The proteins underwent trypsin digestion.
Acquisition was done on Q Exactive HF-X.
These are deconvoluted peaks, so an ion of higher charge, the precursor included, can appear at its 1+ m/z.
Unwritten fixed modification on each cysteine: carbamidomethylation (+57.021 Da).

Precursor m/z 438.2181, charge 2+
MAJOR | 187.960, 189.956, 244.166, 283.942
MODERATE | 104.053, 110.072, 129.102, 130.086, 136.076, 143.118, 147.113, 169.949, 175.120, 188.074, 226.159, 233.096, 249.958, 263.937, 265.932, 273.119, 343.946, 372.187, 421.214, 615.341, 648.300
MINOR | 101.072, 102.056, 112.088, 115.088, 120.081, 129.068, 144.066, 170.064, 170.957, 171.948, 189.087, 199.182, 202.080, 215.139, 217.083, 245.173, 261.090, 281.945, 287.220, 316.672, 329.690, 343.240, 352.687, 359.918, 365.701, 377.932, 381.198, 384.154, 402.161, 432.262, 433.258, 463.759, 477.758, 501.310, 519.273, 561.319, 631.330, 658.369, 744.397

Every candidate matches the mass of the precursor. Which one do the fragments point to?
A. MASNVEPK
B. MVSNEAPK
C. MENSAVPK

Answer: C
Looking at matched b and y ions, we get 3 for A, 3 for B and 7 for C.

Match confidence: 0.98
Fragment annotation:
244.166,y2
104.053,imm(M)
129.102,y1-H2O
147.113,y1
130.086,y1-NH3
233.096,a2
273.119,internal NSA
615.341,y6
372.187,internal NSAV
261.090,b2
102.056,imm(E)
744.397,y7
402.161,internal ENSA
501.310,y5
343.240,y3